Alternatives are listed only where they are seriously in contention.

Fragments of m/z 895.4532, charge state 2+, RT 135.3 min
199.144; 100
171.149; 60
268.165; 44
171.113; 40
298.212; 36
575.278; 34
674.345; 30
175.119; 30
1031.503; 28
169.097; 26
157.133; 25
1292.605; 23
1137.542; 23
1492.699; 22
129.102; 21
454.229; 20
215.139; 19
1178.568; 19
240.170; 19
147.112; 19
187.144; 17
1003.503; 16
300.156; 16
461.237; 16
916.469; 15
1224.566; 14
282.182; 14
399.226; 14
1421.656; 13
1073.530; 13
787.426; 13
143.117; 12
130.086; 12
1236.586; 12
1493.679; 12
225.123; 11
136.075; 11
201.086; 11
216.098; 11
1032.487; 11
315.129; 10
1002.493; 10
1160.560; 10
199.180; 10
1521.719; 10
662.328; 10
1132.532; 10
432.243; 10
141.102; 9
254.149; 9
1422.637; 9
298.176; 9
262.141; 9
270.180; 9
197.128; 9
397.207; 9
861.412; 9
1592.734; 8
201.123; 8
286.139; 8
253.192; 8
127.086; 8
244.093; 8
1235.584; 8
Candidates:
1) VVVAENFDEIVNAQDK | 0.99
Calculated mass: 1788.8894 Da; Mass error: +1.4 ppm; Intensity explained: 55%; Backbone bonds with an ion: 13 of 15; Organism: Taeniopygia guttata; Measured neutral mass: 1788.892 Da; Residues the ladder does not order: A13-Q14
Fragment ions: y1 147.112, y2 262.141, y4 461.237, y5 575.278, y6 674.345, y7 787.426, y8 916.469, y9 1031.503, y10 1178.568, y11 1292.605, y12 1421.656, y13 1492.699, b2 199.144, b3 298.212, y1-H2O 129.102, y1-NH3 130.086, y10-H2O 1160.560, a2 171.149, int. VA-CO 143.117, int. VA 171.113, int. AE 201.086, int. EN-CO 216.098, int. EN 244.093, int. VVA 270.180, int. VAE 300.156, int. AEN 315.129, int. VVAE 399.226

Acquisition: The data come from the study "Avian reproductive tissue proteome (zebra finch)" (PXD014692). The sample under study is from Taeniopygia guttata. Proteolysis: trypsin. MS2 spectra: HCD, acquired on Q Exactive.